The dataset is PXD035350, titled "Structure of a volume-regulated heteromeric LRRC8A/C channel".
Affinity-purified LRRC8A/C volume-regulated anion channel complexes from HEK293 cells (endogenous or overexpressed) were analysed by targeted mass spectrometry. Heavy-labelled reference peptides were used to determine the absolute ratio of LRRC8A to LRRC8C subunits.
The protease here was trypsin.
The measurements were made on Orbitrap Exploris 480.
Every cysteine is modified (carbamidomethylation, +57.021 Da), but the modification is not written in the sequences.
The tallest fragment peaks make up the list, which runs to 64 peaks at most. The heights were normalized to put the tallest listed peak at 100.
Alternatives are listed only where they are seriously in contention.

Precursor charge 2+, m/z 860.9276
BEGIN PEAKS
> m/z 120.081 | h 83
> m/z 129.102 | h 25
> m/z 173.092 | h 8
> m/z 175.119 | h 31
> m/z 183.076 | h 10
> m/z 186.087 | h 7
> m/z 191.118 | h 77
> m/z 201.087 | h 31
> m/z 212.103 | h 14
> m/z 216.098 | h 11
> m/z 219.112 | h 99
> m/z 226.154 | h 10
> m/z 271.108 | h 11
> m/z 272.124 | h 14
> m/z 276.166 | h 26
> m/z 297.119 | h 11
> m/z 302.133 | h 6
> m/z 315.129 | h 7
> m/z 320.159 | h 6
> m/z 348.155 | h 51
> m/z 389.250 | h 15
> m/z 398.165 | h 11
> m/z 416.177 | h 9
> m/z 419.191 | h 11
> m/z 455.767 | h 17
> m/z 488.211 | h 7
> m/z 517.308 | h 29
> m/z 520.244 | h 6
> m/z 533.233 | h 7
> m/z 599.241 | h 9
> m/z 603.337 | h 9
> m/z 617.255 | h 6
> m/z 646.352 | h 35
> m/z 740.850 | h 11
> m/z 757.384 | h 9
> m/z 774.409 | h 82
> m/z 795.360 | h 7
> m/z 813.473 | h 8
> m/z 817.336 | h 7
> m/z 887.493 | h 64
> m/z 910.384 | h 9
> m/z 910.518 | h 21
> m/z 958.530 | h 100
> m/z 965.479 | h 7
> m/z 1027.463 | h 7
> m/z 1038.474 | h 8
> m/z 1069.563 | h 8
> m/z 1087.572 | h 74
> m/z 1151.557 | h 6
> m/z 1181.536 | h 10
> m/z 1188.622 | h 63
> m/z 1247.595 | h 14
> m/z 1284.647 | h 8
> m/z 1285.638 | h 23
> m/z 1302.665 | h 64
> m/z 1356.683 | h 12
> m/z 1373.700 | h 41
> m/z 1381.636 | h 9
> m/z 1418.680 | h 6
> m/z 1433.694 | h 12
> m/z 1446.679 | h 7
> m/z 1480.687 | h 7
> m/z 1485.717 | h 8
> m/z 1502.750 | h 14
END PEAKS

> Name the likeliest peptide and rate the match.
1. FAEANTEAIQEQITR, firm, 99%

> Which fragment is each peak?
120.081 (imm. F); 173.092 (AE-CO internal); 175.119 (y1); 183.076 (AE-H2O internal); 186.087 (AN internal); 191.118 (a2); 201.087 (AE internal); 216.098 (NT internal); 219.112 (b2); 272.124 (AEA internal); 276.166 (y2); 297.119 (EAN-H2O internal); 302.133 (TEA internal); 315.129 (EAN internal); 320.159 (a3); 348.155 (b3); 389.250 (y3); 416.177 (EANT internal); 419.191 (b4); 517.308 (y4); 533.233 (b5); 617.255 (b6-NH3); 646.352 (y5); 757.384 (y6-NH3); 774.409 (y6); 817.336 (b8-NH3); 887.493 (y7); 958.530 (y8); 1069.563 (y9-H2O); 1087.572 (y9); 1188.622 (y10); 1284.647 (y11-H2O); 1285.638 (y11-NH3); 1302.665 (y11); 1356.683 (y12-NH3); 1373.700 (y12); 1485.717 (y13-NH3); 1502.750 (y13)

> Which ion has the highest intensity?
m/z 958.530 = y8; the last 8 residues (AIQEQITR), charge 1+.

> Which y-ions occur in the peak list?
y1, y2, y3, y4, y5, y6, y7, y8, y9, y10, y11, y12 and y13.

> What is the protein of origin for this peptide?
CCR4-NOT transcription complex subunit 1 (CNOT1, A5YKK6, Homo sapiens), residues 2292 to 2306; number of other genes with the same peptide: 1.